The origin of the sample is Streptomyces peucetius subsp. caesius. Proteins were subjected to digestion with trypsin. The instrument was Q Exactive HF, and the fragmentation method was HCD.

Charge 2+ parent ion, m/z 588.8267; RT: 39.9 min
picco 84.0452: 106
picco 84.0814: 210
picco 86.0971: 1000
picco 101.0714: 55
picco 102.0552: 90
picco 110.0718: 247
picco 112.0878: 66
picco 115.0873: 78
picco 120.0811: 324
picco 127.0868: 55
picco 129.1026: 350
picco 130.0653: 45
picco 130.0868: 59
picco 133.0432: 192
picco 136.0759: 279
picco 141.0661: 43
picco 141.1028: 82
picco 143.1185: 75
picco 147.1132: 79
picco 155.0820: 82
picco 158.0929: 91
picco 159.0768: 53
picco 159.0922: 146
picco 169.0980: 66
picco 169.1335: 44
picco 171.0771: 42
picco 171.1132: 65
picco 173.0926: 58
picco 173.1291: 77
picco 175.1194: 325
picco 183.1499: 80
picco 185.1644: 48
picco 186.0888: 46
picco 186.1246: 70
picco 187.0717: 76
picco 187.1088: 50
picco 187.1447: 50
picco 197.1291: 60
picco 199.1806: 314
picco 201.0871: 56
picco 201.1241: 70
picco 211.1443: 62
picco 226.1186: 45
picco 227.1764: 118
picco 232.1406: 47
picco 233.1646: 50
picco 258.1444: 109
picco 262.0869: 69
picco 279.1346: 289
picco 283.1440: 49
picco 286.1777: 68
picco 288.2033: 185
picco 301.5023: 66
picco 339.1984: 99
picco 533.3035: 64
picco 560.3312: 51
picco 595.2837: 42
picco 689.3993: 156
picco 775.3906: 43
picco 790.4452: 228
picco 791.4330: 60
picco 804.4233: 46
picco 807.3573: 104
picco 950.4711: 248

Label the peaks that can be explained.
86.0971 immonium L/I; 112.0878 immonium R-NH3; 133.0432 immonium C(cam); 158.0929 y1-NH3; 175.1194 y1; 199.1806 a2; 227.1764 b2; 232.1406 y2; 258.1444 int. TVG; 533.3035 y5; 689.3993 y7; 790.4452 y8; 950.4711 y9

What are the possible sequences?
{"LLC(+57.02)TVGSLTGR": 0.99}

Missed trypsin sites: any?
No missed sites.

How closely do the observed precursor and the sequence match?
That is an error of +4.8 ppm, since the calculated m/z is 588.8239.